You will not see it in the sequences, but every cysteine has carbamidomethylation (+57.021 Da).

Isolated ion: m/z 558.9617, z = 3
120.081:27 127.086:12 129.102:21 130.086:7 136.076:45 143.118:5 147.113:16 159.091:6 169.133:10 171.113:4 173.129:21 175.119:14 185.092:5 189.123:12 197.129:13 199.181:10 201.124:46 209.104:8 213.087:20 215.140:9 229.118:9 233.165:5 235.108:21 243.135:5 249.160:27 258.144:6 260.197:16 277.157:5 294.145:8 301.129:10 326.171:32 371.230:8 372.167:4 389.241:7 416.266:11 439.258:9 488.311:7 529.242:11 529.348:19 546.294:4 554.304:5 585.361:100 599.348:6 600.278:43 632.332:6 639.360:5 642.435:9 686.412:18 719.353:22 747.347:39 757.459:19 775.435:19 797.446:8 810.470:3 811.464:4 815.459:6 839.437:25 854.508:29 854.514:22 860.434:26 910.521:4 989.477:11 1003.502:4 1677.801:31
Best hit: DLYHAFLETPVELK
Chance of being right: 0.99
Formula: C79H119N17O23 | Monoisotopic mass: 1673.8665 Da | Mass error: -1.9 ppm | Intensity explained: 63% | Bonds covered: 11 of 13 | Measured neutral mass: 1673.863 Da | Stretches of unproven order: D1-L2, Y3-H4
Peak assignments: [(147.11, "y1"), (260.20, "y2"), (389.24, "y3"), (488.31, "y4"), (585.36, "y5"), (686.41, "y6"), (815.46, "y7"), (229.12, "b2"), (529.24, "b4"), (600.28, "b5"), (747.35, "b6"), (860.43, "b7"), (989.48, "b8"), (129.10, "y1-H2O"), (130.09, "y1-NH3"), (371.23, "y3-H2O"), (797.45, "y7-H2O"), (910.52, "y8-H2O"), (201.12, "a2"), (719.35, "a6"), (169.13, "PV-CO internal"), (197.13, "PV internal"), (209.10, "HA internal"), (215.14, "LE-CO internal"), (243.14, "LE internal"), (249.16, "LY-CO internal"), (277.16, "LY internal"), (301.13, "YH internal"), (326.17, "PVE internal"), (372.17, "YHA internal"), (439.26, "PVEL internal"), (120.08, "immonium F"), (136.08, "immonium Y")]

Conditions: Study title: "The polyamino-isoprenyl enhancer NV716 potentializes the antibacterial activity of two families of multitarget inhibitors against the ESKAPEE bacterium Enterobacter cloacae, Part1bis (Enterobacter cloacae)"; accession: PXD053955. The sample under study is from Enterobacter cloacae. Sample conditions: strain: ATCC 23355; material: cell lysate; extract: streptavidin enrichment of click-labelled proteins. Proteolytic enzyme: trypsin. Measured on Q Exactive Plus. Fragment m/z values are singly charged equivalents where a charge could be assigned, and as recorded otherwise.